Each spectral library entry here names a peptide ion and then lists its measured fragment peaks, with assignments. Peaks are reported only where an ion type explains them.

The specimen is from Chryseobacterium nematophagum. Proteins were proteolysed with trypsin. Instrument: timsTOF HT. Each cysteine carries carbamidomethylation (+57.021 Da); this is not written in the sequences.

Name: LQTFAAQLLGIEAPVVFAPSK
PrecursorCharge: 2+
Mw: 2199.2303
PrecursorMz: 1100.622
msms:
- {productMz: 331.194, y: 34, assignment: "y3"}
- {productMz: 343.197, y: 19, assignment: "b3"}
- {productMz: 402.237, y: 49, assignment: "y4"}
- {productMz: 543.302, y: 23, assignment: "b5-H2O"}
- {productMz: 549.312, y: 17, assignment: "y5"}
- {productMz: 561.307, y: 22, assignment: "b5"}
- {productMz: 632.344, y: 55, assignment: "b6"}
- {productMz: 760.393, y: 21, assignment: "b7"}
- {productMz: 844.496, y: 33, assignment: "y8"}
- {productMz: 856.471, y: 39, assignment: "b8-NH3"}
- {productMz: 873.486, y: 67, assignment: "b8"}
- {productMz: 915.538, y: 79, assignment: "y9"}
- {productMz: 986.568, y: 35, assignment: "b9"}
- {productMz: 1044.573, y: 59, assignment: "y10"}
- {productMz: 1156.678, y: 43, assignment: "b11"}
- {productMz: 1157.646, y: 55, assignment: "y11"}
- {productMz: 1214.675, y: 100, assignment: "y12"}
- {productMz: 1327.770, y: 33, assignment: "y13"}
- {productMz: 1440.839, y: 31, assignment: "y14"}
- {productMz: 1858.064, y: 26, assignment: "y18"}
Conf.: secure

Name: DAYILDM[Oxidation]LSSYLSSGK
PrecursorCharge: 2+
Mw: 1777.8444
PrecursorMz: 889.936
msms:
- {productMz: 350.135, y: 100, assignment: "b3"}
- {productMz: 378.202, y: 19, assignment: "y4"}
- {productMz: 435.225, y: 9, assignment: "a4"}
- {productMz: 463.219, y: 65, assignment: "b4"}
- {productMz: 491.286, y: 10, assignment: "y5"}
- {productMz: 576.302, y: 21, assignment: "b5"}
- {productMz: 654.350, y: 21, assignment: "y6"}
- {productMz: 691.331, y: 18, assignment: "b6"}
- {productMz: 715.359, y: 15, assignment: "y13++"}
- {productMz: 741.382, y: 50, assignment: "y7"}
- {productMz: 828.407, y: 93, assignment: "y8"}
- {productMz: 838.374, y: 16, assignment: "b7"}
- {productMz: 881.421, y: 10, assignment: "p-NH3++"}
- {productMz: 941.492, y: 36, assignment: "y9"}
- {productMz: 1038.490, y: 16, assignment: "b9"}
- {productMz: 1088.533, y: 25, assignment: "y10"}
- {productMz: 1185.541, y: 13, assignment: "y11-H2O"}
- {productMz: 1203.563, y: 47, assignment: "y11"}
- {productMz: 1316.642, y: 71, assignment: "y12"}
- {productMz: 1429.723, y: 12, assignment: "y13"}
- {productMz: 1592.796, y: 24, assignment: "y14"}
Conf.: secure

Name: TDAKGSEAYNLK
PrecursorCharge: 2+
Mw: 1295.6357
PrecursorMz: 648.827
msms:
- {productMz: 260.198, y: 1, assignment: "y2"}
- {productMz: 288.119, y: 1, assignment: "b3"}
- {productMz: 374.239, y: 3, assignment: "y3"}
- {productMz: 416.215, y: 2, assignment: "b4"}
- {productMz: 473.236, y: 2, assignment: "b5"}
- {productMz: 537.303, y: 2, assignment: "y4"}
- {productMz: 560.270, y: 1, assignment: "b6"}
- {productMz: 598.303, y: 5, assignment: "y11++"}
- {productMz: 608.341, y: 4, assignment: "y5"}
- {productMz: 639.823, y: 3, assignment: "p-H2O++"}
- {productMz: 689.316, y: 1, assignment: "b7"}
- {productMz: 737.384, y: 3, assignment: "y6"}
- {productMz: 760.350, y: 2, assignment: "b8"}
- {productMz: 824.418, y: 6, assignment: "y7"}
- {productMz: 863.429, y: 2, assignment: "y8-H2O"}
- {productMz: 864.415, y: 1, assignment: "y8-NH3"}
- {productMz: 881.438, y: 38, assignment: "y8"}
- {productMz: 895.418, y: 1, assignment: "a9"}
- {productMz: 923.414, y: 3, assignment: "b9"}
- {productMz: 1009.533, y: 16, assignment: "y9"}
- {productMz: 1037.454, y: 6, assignment: "b10"}
- {productMz: 1080.565, y: 3, assignment: "y10"}
- {productMz: 1195.599, y: 7, assignment: "y11"}
- {productMz: 1296.646, y: 100, assignment: "p"}
Conf.: secure

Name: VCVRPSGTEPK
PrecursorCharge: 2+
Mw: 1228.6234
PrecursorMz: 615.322
msms:
- {productMz: 244.164, y: 3, assignment: "y2"}
- {productMz: 515.281, y: 3, assignment: "b4"}
- {productMz: 606.313, y: 2, assignment: "p-H2O++"}
- {productMz: 715.360, y: 2, assignment: "y7"}
- {productMz: 756.385, y: 1, assignment: "b7"}
- {productMz: 829.433, y: 2, assignment: "a8"}
- {productMz: 839.419, y: 2, assignment: "b8-H2O"}
- {productMz: 857.430, y: 4, assignment: "b8"}
- {productMz: 958.478, y: 10, assignment: "a9"}
- {productMz: 968.464, y: 1, assignment: "b9-H2O"}
- {productMz: 970.532, y: 1, assignment: "y9"}
- {productMz: 986.473, y: 33, assignment: "b9"}
- {productMz: 1112.539, y: 1, assignment: "y10-H2O"}
- {productMz: 1130.565, y: 3, assignment: "y10"}
- {productMz: 1229.633, y: 100, assignment: "p"}
Conf.: secure

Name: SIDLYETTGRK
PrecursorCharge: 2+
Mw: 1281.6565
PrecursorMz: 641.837
msms:
- {productMz: 316.150, y: 23, assignment: "b3"}
- {productMz: 360.233, y: 1, assignment: "y3"}
- {productMz: 401.239, y: 4, assignment: "a4"}
- {productMz: 429.234, y: 7, assignment: "b4"}
- {productMz: 461.282, y: 5, assignment: "y4"}
- {productMz: 544.315, y: 2, assignment: "y5-H2O"}
- {productMz: 562.333, y: 23, assignment: "y5"}
- {productMz: 564.307, y: 1, assignment: "a5"}
- {productMz: 574.287, y: 1, assignment: "b5-H2O"}
- {productMz: 592.297, y: 2, assignment: "b5"}
- {productMz: 673.362, y: 5, assignment: "y6-H2O"}
- {productMz: 674.344, y: 2, assignment: "y6-NH3"}
- {productMz: 691.375, y: 50, assignment: "y6"}
- {productMz: 836.426, y: 3, assignment: "y7-H2O"}
- {productMz: 837.410, y: 3, assignment: "y7-NH3"}
- {productMz: 854.437, y: 62, assignment: "y7"}
- {productMz: 967.523, y: 22, assignment: "y8"}
- {productMz: 1064.547, y: 1, assignment: "y9-H2O"}
- {productMz: 1065.520, y: 2, assignment: "y9-NH3"}
- {productMz: 1082.550, y: 57, assignment: "y9"}
- {productMz: 1195.633, y: 5, assignment: "y10"}
- {productMz: 1282.667, y: 100, assignment: "p"}
Conf.: secure

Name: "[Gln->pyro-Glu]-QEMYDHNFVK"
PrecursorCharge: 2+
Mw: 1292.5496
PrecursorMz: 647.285
msms:
- {productMz: 372.125, y: 14, assignment: "b3"}
- {productMz: 507.292, y: 17, assignment: "y4"}
- {productMz: 527.243, y: 20, assignment: "y8++"}
- {productMz: 638.769, y: 13, assignment: "p-NH3++"}
- {productMz: 644.350, y: 52, assignment: "y5"}
- {productMz: 759.380, y: 100, assignment: "y6"}
- {productMz: 787.269, y: 31, assignment: "b6"}
- {productMz: 873.321, y: 15, assignment: "a7"}
- {productMz: 901.311, y: 41, assignment: "b7"}
- {productMz: 922.448, y: 87, assignment: "y7"}
- {productMz: 1020.385, y: 22, assignment: "a8"}
- {productMz: 1048.384, y: 87, assignment: "b8"}
- {productMz: 1147.455, y: 15, assignment: "b9"}
Conf.: secure